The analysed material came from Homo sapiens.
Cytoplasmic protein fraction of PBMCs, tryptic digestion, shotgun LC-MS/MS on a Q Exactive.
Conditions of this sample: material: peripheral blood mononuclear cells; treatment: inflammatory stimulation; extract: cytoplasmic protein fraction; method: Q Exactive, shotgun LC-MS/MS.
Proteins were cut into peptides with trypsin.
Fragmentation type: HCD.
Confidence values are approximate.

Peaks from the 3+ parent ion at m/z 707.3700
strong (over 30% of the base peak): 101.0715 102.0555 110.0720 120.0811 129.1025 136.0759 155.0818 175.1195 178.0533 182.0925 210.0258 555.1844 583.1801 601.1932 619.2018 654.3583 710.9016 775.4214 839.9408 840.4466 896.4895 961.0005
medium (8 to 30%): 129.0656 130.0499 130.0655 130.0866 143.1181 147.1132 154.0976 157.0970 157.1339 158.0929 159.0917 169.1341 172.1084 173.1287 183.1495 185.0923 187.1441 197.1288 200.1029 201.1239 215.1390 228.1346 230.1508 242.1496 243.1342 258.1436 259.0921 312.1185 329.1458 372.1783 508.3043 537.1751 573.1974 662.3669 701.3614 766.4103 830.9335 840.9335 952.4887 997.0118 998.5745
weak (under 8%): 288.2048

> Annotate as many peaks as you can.
101.0715,a1
102.0555,immonium E
136.0759,immonium Y
158.0929,y1-NH3
172.1084,a2
175.1195,y1
182.0925,b2-H2O
200.1029,b2
288.2048,y2
312.1185,b3-NH3
329.1458,b3
372.1783,ELE internal
508.3043,y9^2+
654.3583,y11^2+
701.3614,prec-H2O^3+
710.9016,y12^2+
766.4103,y13-H2O^2+
775.4214,y13^2+
830.9335,y14-H2O^2+
839.9408,y14^2+
840.4466,y14^2+ iso1
896.4895,y15^2+
952.4887,y16-NH3^2+
961.0005,y16^2+
998.5745,y9-NH3

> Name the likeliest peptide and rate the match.
QAELEEIYESSIRGVQLR
Match probability: 99%

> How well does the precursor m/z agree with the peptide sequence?
Computed m/z 707.3709, giving -1.3 ppm error.